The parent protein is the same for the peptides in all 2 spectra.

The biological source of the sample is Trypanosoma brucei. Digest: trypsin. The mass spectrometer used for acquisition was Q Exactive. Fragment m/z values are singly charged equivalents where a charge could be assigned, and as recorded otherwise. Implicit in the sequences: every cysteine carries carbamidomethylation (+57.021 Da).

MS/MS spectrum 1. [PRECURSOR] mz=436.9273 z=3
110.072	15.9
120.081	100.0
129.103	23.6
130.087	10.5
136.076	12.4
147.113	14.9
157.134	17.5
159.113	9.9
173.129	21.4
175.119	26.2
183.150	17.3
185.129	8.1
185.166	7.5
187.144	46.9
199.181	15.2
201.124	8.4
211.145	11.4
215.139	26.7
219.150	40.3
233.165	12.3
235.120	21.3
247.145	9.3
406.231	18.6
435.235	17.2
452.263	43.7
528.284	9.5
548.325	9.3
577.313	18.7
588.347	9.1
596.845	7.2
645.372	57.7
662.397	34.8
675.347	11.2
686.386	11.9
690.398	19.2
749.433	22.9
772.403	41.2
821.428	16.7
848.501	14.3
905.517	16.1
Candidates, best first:
1. FVTLVSPLPHAK - 99%
Ions assigned: 110.07 (imm(H)), 120.08 (imm(F)), 129.10 (y(1)-H2O), 130.09 (y(1)-NH3), 147.11 (y(1)), 183.15 (int. PL-CO), 187.14 (int. TL-CO), 201.12 (y(2)-NH3), 211.15 (int. PL), 215.14 (int. TL), 219.15 (a(2)), 235.12 (int. PH), 247.15 (b(2)), 435.24 (y(4)-NH3), 452.26 (y(4)), 548.33 (y(5)-NH3), 645.37 (y(6)-NH3), 662.40 (y(6)), 749.43 (y(7)), 848.50 (y(8))

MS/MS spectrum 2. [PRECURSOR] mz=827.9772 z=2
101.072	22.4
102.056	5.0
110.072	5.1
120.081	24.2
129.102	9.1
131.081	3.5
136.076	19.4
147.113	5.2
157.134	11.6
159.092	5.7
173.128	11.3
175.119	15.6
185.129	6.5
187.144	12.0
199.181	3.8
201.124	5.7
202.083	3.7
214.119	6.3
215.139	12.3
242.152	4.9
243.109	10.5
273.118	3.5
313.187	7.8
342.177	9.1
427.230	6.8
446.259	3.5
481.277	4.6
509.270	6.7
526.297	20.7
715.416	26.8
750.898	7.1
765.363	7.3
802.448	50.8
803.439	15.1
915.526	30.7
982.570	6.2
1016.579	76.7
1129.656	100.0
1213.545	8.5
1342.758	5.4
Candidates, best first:
1. ALQNVITLSPVSGTVR - 99%
Ions assigned: 101.07 (imm(Q)), 157.13 (a(2)), 173.13 (int. LS-CO), 175.12 (y(1)), 185.13 (b(2)), 187.14 (int. IT-CO), 201.12 (int. LS), 214.12 (int. NV), 215.14 (int. IT), 242.15 (int. LQ), 243.11 (int. QN), 313.19 (b(3)), 342.18 (int. QNV), 427.23 (b(4)), 509.27 (b(5)-NH3), 526.30 (b(5)), 715.42 (y(7)), 802.45 (y(8)), 915.53 (y(9)), 1016.58 (y(10)), 1129.66 (y(11)), 1342.76 (y(13))

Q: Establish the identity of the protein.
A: Uncharacterized protein (Tb06.5F5.940, Q583L9).